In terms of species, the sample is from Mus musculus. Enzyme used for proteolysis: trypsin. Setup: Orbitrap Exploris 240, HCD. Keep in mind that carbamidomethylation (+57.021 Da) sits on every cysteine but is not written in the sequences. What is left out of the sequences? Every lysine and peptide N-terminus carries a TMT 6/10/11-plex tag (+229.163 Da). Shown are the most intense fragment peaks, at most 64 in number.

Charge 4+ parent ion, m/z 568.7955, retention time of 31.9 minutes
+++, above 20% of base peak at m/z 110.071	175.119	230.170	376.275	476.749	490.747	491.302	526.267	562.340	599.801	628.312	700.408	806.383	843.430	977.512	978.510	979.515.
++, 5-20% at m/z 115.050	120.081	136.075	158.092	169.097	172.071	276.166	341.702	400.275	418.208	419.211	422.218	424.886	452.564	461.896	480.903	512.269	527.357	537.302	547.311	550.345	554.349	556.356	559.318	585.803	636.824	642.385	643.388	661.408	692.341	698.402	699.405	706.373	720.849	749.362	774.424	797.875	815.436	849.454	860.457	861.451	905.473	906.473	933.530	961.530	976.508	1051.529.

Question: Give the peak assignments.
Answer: y1 (376.275) | y2 (491.302) | y3 (562.340) | y4 (661.408) | b5 (706.373) | b6 (843.430) | b6++ (422.218) | b7++ (490.747) | b8 (1051.529) | b8++ (526.267) | b9++ (599.801) | b10++ (628.312) | b10+++ (419.211) | b11++ (692.341) | b11+++ (461.896) | b12++ (720.849) | b12+++ (480.903) | b13++ (749.362) | b14++ (806.383) | b14-NH3++ (797.875) | a6 (815.436) | internal GG (115.050) | internal GN (172.071) | H immonium (110.071) | F immonium (120.081) | whole tag (230.170)

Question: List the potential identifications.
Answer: {"FGQGSHHAFGQGGNVADK": "near certain"}

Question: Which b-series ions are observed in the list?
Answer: b5, b6, b7, b8, b9, b10, b11, b12, b13 and b14.

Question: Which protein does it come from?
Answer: Suprabasin (Sbsn, B9EID7), residues 141 to 158.

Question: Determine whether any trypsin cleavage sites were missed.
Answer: Missed cleavages: none.

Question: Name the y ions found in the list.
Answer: y1, y2, y3 and y4.